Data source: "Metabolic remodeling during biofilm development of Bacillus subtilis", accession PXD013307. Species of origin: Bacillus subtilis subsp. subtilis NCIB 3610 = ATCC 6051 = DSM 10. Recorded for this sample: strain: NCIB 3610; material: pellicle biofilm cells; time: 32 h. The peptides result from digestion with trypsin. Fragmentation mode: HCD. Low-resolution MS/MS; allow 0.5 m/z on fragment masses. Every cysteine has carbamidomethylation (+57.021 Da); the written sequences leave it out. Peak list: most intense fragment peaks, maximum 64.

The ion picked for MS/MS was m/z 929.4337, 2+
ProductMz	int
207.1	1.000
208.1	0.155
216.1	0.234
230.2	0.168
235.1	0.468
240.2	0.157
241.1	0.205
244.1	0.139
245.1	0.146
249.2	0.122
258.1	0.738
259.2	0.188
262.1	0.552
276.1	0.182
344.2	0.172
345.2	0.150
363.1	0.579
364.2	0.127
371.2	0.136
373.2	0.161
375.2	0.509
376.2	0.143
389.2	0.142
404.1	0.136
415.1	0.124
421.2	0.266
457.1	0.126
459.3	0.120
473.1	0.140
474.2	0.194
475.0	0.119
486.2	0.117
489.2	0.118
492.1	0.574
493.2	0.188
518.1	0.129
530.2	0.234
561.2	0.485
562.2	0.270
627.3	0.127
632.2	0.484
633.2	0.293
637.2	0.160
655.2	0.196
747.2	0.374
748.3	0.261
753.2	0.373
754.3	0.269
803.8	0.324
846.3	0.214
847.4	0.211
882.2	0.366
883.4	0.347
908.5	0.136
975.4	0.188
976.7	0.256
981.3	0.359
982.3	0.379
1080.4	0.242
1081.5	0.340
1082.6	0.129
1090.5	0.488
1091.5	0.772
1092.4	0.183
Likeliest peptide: SFQEYIDEVDAWIDK
Conf.: 99%
Modifications: none; Elemental formula: C85H120N18O29; Precursor error: +3.2 ppm; Bond coverage: 12 of 14; Source protein: Phospholipase YtpA (ytpA, O34705); Species: Bacillus subtilis; Measured neutral mass: 1856.853 Da
Matched peaks:
mz,ion
262.1,y2
375.2,y3
561.2,y4
632.2,y5
747.2,y6
846.3,y7
975.4,y8
1090.5,y9
235.1,b2
363.1,b3
492.1,b4
655.2,b5
244.1,y2-H2O
245.1,y2-NH3
474.2,b4-H2O
637.2,b5-H2O
207.1,a2
627.3,a5
364.2,b3 isotope
376.2,y3 isotope
493.2,b4 isotope